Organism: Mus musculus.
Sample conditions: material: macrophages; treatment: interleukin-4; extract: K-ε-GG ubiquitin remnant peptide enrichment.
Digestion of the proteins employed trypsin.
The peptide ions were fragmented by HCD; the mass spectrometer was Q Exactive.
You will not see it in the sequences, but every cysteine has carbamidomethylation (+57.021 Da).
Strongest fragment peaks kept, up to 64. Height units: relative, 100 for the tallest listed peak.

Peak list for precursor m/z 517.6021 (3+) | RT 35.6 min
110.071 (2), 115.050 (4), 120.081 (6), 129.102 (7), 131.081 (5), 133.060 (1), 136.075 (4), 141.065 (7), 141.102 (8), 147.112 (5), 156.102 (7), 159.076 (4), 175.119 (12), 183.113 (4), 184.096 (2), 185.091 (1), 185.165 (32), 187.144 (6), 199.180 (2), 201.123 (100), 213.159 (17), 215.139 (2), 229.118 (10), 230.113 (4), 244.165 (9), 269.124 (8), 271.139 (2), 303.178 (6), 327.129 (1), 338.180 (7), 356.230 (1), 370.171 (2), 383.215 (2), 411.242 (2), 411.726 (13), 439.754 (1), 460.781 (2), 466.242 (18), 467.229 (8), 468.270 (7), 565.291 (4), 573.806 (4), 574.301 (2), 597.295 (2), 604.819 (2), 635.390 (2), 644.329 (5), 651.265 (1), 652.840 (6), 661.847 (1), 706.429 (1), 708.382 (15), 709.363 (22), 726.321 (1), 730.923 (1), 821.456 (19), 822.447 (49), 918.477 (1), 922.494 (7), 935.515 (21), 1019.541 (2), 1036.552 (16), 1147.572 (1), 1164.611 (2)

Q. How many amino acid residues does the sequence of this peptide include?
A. Peptide length = 12 residues.

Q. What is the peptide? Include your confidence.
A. DIGTQTNLK[+114.0429]YQR
Estimated confidence: 99%
Other candidates: none close

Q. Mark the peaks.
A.
| m/z | ion |
|---|---|
| 175.119 | y1 |
| 303.178 | y2 |
| 466.242 | y3 |
| 708.382 | y4 |
| 821.456 | y5 |
| 411.242 | y5²⁺ |
| 935.515 | y6 |
| 1036.552 | y7 |
| 1164.611 | y8 |
| 661.847 | y10²⁺ |
| 229.118 | b2 |
| 918.477 | y6-NH3 |
| 1019.541 | y7-NH3 |
| 1147.572 | y8-NH3 |
| 573.806 | y8-H2O²⁺ |
| 574.301 | y8-NH3²⁺ |
| 652.840 | y10-H2O²⁺ |
| 201.123 | a2 |
| 131.081 | int(GT-CO) |
| 141.065 | int(GT-H2O) |
| 159.076 | int(GT) |
| 230.113 | int(TQ) |
| 356.230 | int(LK[+114.0429]) |
| 136.075 | imm. Y |

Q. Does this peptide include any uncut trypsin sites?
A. No missed cleavages.